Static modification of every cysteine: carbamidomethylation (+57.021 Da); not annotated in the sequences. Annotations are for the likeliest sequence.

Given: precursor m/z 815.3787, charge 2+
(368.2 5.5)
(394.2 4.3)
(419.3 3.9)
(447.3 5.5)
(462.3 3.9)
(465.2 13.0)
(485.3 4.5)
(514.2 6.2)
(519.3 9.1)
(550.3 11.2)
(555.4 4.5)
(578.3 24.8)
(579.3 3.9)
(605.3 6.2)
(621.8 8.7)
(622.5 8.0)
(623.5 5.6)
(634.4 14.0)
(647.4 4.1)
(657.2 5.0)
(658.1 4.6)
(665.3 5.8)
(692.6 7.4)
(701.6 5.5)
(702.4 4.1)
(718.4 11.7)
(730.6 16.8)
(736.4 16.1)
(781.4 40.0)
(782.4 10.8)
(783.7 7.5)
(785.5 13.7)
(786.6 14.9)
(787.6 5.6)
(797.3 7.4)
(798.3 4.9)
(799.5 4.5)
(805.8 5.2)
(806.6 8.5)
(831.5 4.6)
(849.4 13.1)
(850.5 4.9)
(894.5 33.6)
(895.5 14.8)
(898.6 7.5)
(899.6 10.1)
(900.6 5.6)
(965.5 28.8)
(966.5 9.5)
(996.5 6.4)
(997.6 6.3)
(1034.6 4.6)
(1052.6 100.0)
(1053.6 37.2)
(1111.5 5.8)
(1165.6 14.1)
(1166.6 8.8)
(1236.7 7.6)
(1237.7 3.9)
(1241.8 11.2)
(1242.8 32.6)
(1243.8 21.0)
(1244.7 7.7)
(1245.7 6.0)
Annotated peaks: 1052.6 y10+, 781.4 y7+, 1053.6 y10+ 13C, 894.5 y8+, 965.5 y9+, 578.3 b5+, 736.4 b7+, 895.5 y8+ 13C, 1165.6 y11+, 634.4 y6+, 849.4 b8+, 465.2 b4+, 718.4 b7-H2O+, 550.3 a5+, 782.4 y7+ 13C, 966.5 y9+ 13C, 519.3 y5+, 1166.6 y11+ 13C, 806.6 prec-H2O++, 1236.7 y12+, 996.5 b9+, 1111.5 b10+, 665.3 b6+, 447.3 b4-H2O+, 850.5 b8+ 13C, 1034.6 y10-H2O+, 831.5 b8-H2O+, 394.2 b3+, 647.4 b6-H2O+, 462.3 y4+, 579.3 b5+ 13C, 1237.7 y12+ 13C
Candidates: {"MDM[+15.9949]AISALFDGDLSK": "55%", "M[+15.9949]DMAISALFDGDLSK": "45%"}
Too few site-determining ions to place the modification firmly.
Neutral mass: 1628.743 Da

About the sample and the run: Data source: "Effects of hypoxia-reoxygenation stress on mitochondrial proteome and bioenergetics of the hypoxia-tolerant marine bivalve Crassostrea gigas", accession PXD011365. The biological material was derived from Magallana gigas. The protease used was trypsin. Fragment masses are of low resolution, good to about 0.5 m/z.